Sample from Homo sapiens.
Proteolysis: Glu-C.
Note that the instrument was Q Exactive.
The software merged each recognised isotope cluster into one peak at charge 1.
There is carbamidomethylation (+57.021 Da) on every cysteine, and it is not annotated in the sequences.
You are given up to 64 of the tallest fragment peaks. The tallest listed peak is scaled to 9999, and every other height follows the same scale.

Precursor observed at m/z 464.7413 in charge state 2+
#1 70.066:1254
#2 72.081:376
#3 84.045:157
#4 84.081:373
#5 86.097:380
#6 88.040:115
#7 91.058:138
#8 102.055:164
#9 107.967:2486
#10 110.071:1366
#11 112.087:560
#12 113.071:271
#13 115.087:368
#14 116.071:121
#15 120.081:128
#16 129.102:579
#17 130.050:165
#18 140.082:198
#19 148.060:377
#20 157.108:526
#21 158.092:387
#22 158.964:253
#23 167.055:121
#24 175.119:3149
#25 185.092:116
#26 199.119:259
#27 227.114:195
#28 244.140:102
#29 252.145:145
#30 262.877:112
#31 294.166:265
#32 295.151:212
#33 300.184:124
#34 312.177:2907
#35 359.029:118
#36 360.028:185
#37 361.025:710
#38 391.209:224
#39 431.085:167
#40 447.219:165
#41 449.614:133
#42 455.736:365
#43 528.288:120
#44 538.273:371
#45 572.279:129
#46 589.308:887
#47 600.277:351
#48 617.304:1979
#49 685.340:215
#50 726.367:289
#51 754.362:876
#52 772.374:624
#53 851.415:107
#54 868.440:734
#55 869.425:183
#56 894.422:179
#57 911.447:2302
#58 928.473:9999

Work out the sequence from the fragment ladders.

In neutral form, the 2+ precursor at m/z 464.7413 has a mass of 927.468 Da.

y ions in order from the C-terminus, measured from water plus a proton (19.018):
y1 175.119: +156.101 = R
y2 312.177: +137.058 = H
y4 538.273: +226.096 = a gap that may be E + P (this step gives no order)
y5 685.340: +147.067 = F
y6 772.374: +87.034 = S
Delta mass, final y ion to intact peptide (MH+): 156.10 = R

From a start of one proton (1.007), the b ions read from the N-terminal end:
b2 244.140: +243.133 = a gap that may be D + K, or R + S (this step gives no order)
b3 391.209: +147.069 = F
b5 617.304: +226.095 = a gap that may be E + P (this step gives no order)
b6 754.362: +137.058 = H
Gap from the last b ion to MH+ - H2O: 156.10 = R

Sequence with mass gaps: RSF[gap 226.095]HR.

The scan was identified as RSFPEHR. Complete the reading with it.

226.095 = PE (calculated 226.095)
Its calculated mass is 927.467 Da, and the precursor gives 927.468.

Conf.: almost certain, 99%
Annotated peaks: immonium P = 70.066, immonium E-H2O = 84.045, immonium E = 102.055, immonium H = 110.071, immonium R-NH3 = 112.087, immonium F = 120.081, y(1)-H2O = 157.108, y(1)-NH3 = 158.092, y(1) = 175.119, b(2)-NH3 = 227.114, b(2) = 244.140, y(2)-H2O = 294.166, y(2)-NH3 = 295.151, y(2) = 312.177, b(3) = 391.209, precursor-H2O++ = 455.736, y(4) = 538.273, a(5) = 589.308, b(5)-NH3 = 600.277, b(5) = 617.304, y(5) = 685.340, a(6) = 726.367, b(6) = 754.362, y(6) = 772.374, precursor = 928.473